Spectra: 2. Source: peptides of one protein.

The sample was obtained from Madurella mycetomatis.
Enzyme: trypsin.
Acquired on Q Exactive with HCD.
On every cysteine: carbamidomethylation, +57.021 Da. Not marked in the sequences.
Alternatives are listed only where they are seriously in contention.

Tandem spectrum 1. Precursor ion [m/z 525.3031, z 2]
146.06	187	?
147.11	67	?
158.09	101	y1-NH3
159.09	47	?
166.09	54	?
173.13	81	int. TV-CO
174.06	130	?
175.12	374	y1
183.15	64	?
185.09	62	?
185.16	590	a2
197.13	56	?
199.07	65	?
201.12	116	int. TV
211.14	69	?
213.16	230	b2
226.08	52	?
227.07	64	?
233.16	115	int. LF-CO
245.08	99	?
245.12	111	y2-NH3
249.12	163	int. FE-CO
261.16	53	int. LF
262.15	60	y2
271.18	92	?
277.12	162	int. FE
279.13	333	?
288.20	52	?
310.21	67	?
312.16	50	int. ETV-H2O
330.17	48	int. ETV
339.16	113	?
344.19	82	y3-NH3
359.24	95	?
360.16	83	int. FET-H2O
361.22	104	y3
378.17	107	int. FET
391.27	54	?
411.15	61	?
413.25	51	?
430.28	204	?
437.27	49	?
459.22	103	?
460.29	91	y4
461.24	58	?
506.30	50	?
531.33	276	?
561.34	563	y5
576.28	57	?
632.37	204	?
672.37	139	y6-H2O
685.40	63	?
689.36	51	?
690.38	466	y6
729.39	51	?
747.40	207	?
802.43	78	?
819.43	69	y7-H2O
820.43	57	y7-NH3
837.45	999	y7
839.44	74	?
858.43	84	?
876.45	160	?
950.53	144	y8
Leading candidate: VLFETVVSR
Conf.: 99%
Next best: none

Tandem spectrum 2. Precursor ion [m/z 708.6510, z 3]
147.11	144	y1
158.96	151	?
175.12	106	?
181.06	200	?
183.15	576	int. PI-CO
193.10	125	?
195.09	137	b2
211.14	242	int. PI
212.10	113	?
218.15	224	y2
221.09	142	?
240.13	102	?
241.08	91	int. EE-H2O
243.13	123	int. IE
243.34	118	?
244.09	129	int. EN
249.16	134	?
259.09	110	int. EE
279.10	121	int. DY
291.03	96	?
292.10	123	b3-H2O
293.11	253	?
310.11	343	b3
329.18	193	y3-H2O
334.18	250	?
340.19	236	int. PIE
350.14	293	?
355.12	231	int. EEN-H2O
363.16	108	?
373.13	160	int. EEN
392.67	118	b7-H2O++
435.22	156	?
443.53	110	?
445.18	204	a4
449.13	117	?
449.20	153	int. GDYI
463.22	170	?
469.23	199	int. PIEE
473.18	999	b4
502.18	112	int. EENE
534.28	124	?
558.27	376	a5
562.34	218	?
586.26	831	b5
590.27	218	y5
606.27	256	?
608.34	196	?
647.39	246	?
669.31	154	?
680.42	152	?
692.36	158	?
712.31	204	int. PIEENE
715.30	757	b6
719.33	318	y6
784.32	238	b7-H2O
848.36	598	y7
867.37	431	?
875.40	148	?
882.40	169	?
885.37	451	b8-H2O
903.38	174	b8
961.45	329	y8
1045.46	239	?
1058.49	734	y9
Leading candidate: HGDYIESTYPIEENEEAK
Conf.: 99%
Next best: none

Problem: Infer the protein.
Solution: mRNA 3'-end-processing protein RNA14 (MMYC01_203818, A0A175WB21).

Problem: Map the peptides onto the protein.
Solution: HGDYIESTYPIEENEEAK (512-529), VLFETVVSR (721-729).

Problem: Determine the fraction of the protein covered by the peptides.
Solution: Coverage by residue: 27 of 1075 (3%).